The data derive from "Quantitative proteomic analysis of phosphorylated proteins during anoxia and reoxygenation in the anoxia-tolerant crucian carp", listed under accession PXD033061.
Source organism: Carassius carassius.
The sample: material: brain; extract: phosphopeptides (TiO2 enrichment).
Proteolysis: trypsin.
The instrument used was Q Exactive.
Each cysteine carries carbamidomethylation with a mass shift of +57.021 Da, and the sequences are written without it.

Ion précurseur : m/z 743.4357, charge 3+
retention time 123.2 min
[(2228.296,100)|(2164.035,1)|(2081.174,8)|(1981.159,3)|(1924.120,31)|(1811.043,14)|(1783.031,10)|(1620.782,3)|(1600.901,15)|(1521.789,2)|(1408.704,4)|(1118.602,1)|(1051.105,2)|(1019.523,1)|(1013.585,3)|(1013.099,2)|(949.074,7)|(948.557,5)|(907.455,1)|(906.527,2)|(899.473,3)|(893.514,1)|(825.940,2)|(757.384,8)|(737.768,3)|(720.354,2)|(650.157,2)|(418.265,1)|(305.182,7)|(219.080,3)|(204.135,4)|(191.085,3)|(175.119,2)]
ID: MFLRGDSVIVVLRNPLITGK
Estimated confidence: 0.90
Precursor mass error: -1.0 ppm | Bonds covered: 7 of 19 | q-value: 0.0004 | Source protein: Small nuclear ribonucleoprotein Sm D2 (LOC113061847, A0A6P6LTI8) | Location: 99-118 | Measured neutral mass: 2227.285 Da | Order not shown by the fragments: M1-D6, S7-I9, V11-N14, P15-L16, G19-K20
Interpreted peaks:
y2 204.14
y3 305.18
y4 418.27
b6 720.35
b9 1019.52
b10 1118.60
b14 1600.90
b16 1811.04
b17 1924.12
b18++ 1013.10
prec-NH3+++ 737.77
prec 2228.30